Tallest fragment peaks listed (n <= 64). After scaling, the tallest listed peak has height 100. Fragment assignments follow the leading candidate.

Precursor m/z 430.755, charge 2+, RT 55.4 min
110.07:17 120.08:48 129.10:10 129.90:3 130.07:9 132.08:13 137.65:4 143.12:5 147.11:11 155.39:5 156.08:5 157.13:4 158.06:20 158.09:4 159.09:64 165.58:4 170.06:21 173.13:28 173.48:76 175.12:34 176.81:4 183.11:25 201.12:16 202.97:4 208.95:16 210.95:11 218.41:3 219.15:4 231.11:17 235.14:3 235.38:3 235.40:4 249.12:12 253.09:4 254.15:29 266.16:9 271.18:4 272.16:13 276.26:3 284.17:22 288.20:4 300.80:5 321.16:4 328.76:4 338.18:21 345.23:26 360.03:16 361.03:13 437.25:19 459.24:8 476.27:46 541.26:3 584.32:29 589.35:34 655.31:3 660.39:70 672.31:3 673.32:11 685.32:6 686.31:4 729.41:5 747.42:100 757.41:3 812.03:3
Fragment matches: 158.09 (y1-NH3), 173.13 (a2), 175.12 (y1), 183.11 (b2-H2O), 201.12 (b2), 254.15 (b3-H2O), 271.18 (y2-NH3), 272.16 (b3), 288.20 (y2), 345.23 (y3), 459.24 (y4-NH3), 476.27 (y4), 589.35 (y5), 660.39 (y6), 729.41 (y7-H2O), 747.42 (y7)
Sequences that fit:
1) LSALMGIR [0.99]
Chemical formula: C37H69N11O10S
Share of listed intensity explained: 43%
Cleavages seen: 7 of 7
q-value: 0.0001
Protein: Transketolase (tkt, Q728S3)
Residues: 448-455
Protein's organism: Nitratidesulfovibrio vulgaris
Order not fixed by the main ion series: none

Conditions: The sample is from Nitratidesulfovibrio vulgaris str. Hildenborough. Sample conditions: strain: Hildenborough DSM 644; material: whole cell pellet; treatment: no sulfamethoxazole; dose: 0 µM; medium: hydrogen, acetate, sulfate; time: day 31, late stationary phase; extract: tryptic digest of crude extract. Enzyme: trypsin. Spectra from Orbitrap Fusion, fragmentation method HCD.